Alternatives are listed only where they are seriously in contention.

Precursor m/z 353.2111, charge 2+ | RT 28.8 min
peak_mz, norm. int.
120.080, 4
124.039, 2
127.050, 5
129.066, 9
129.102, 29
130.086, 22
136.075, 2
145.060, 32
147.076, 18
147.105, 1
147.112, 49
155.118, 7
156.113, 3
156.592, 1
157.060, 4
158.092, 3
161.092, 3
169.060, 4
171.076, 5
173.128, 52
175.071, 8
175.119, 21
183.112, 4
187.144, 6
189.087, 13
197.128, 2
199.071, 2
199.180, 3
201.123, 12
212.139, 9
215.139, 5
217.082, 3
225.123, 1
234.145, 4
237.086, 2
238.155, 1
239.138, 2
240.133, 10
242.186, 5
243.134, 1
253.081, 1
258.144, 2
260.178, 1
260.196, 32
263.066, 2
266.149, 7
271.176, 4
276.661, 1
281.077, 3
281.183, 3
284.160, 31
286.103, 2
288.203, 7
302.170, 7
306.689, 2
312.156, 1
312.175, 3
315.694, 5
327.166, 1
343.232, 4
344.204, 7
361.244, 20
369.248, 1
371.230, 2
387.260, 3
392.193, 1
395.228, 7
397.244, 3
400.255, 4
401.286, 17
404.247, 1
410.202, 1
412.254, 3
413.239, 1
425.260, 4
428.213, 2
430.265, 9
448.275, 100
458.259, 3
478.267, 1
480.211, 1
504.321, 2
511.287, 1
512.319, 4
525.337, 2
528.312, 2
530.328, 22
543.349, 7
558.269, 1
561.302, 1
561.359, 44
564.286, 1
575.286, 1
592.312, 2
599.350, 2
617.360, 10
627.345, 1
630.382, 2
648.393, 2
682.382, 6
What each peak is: 147.112 (y1), 260.196 (y2), 361.244 (y3), 448.275 (y4), 561.359 (y5), 281.183 (y5++), 648.393 (y6), 145.060 (b2), 258.144 (b3), 129.102 (y1-H2O), 130.086 (y1-NH3), 242.186 (y2-H2O), 343.232 (y3-H2O), 430.265 (y4-H2O), 543.349 (y5-H2O), 630.382 (y6-H2O), 315.694 (y6-H2O++), 127.050 (b2-H2O), 240.133 (b3-H2O), 327.166 (b4-H2O), 428.213 (b5-H2O), 344.204 (prec-H2O++), 161.092 (int ST-CO), 171.076 (int ST-H2O), 173.128 (int SL-CO), 183.112 (int SL-H2O), 187.144 (int TL-CO), 189.087 (int ST), 197.128 (int TL-H2O), 201.123 (int SL), 215.139 (int TL), 284.160 (int LST-H2O), 302.170 (int LST)
Proposed peptide: GSLSTLK (0.99)
Chemical formula: C30H56N8O11
Monoisotopic mass: 704.4069 Da
Mass error: +1.1 ppm
Intensity explained: 67%
Bonds covered: 6 of 6
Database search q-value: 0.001

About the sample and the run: Sample source (organism): Marchantia polymorpha. Proteolysis: trypsin. Instrument and fragmentation method: Orbitrap Exploris 480, HCD.